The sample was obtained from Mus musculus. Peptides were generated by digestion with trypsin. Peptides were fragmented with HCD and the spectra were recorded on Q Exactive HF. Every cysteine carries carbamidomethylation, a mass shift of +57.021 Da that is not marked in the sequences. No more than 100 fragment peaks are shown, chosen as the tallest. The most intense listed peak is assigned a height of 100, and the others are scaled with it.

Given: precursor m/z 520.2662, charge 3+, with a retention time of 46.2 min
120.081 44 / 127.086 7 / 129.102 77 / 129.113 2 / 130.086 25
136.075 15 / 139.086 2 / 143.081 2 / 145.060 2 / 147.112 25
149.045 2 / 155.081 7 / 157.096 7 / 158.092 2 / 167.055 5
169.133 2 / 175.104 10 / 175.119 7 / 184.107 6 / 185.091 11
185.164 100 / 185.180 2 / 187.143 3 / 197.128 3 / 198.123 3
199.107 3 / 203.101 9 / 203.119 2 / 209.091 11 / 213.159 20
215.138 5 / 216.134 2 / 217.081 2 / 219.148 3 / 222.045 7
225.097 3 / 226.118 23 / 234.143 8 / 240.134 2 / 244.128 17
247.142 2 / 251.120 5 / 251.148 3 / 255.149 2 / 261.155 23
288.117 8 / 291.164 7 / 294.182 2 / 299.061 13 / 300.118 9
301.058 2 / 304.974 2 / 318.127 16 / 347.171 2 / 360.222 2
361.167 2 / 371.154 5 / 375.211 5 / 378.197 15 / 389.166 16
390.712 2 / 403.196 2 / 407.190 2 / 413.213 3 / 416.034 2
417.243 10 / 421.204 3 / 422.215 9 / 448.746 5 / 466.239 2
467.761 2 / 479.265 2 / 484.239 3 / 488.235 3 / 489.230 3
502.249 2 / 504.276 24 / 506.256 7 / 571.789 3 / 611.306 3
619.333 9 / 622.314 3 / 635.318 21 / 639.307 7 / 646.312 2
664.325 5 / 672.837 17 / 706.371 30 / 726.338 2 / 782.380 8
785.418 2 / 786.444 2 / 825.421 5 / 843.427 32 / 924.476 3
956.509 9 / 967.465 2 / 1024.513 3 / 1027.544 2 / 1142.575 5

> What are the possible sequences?
DKYKELFMSGVNK [0.99]

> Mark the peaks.
120.081 [imm. F]; 129.102 [y1-H2O]; 130.086 [y1-NH3]; 136.075 [imm. Y]; 147.112 [y1]; 216.134 [a2]; 226.118 [b2-H2O]; 244.128 [b2]; 261.155 [y2]; 360.222 [y3]; 403.196 [int YKE-H2O]; 407.190 [b3]; 417.243 [y4]; 421.204 [int YKE]; 504.276 [y5]; 635.318 [y6]; 646.312 [b5-H2O]; 664.325 [b5]; 782.380 [y7]; 924.476 [b7]; 1024.513 [y9]
Looks chimeric with: VITTDALHSLQSGSK, 3+, precursor 519.61. Ions: 213.159 [b2]; 234.143 [y2]; 291.164 [y3]; 378.197 [y4]; 506.256 [y5]; 619.333 [y6]; 706.371 [y7]; 843.427 [y8]; 956.509 [y9]; 1027.544 [y10]; 1142.575 [y11]